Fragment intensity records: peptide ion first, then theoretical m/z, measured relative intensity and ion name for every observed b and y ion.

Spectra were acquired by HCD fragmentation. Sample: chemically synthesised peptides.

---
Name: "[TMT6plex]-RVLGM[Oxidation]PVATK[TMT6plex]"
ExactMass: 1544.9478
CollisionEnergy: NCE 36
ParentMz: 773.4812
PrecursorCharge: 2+
mz: [376.28, 386.27, 477.32, 485.34, 548.36, 598.42, 647.43, 655.45, 744.48, 802.48, 998.60, 1061.62, 1069.64, 1160.69, 1170.69]
intensity: [92, 74, 58, 10, 62, 14, 5, 21, 100, 12, 22, 7, 7, 10, 7]
label: ["y1", "b1", "y2", "b2", "y3", "b3", "y4", "b4", "y5", "b5", "b7", "y8", "b8", "y9", "b9"]